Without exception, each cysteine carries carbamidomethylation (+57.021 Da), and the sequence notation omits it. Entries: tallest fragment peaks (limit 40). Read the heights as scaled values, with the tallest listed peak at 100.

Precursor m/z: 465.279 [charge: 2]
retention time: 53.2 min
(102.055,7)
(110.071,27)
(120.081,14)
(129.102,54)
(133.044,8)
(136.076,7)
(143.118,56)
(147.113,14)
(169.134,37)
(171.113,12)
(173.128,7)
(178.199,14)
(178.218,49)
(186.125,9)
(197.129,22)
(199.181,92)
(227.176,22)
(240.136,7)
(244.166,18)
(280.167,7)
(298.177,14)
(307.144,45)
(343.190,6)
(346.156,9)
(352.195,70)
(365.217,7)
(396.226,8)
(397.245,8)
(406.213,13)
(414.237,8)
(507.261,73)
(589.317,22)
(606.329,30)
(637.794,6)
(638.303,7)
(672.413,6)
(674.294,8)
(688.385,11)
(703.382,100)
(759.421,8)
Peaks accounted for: 703.382 -> y6, 199.181 -> a2, 507.261 -> y4, 352.195 -> y6++, 129.102 -> y1-H2O, 307.144 -> y2, 169.134 -> int(PV-CO), 606.329 -> y5, 227.176 -> b2, 197.129 -> int(PV), 298.177 -> int(PVT), 147.113 -> y1, 406.213 -> y3, 133.044 -> imm(C(cam)), 397.245 -> int(PVTV), 280.167 -> int(PVT-H2O), 343.190 -> y6-H2O++
Suggested sequence: ILPVTVCK
Conf.: 99%
Modified residues: only the fixed ones | Formula: C42H76N10O11S | Bonds covered: 6 of 7 | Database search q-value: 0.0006 | Measured neutral mass: 928.543 Da

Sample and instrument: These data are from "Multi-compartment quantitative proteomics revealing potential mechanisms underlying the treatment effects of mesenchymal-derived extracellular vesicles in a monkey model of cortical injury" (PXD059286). The sample derives from Macaca mulatta. Sample conditions: material: depleted plasma; health: cortical injury of primary motor cortex; time: 14 days after injury (before second infusion). Digestion: trypsin. Tandem mass spectra were obtained on Orbitrap Fusion Lumos by means of HCD fragmentation.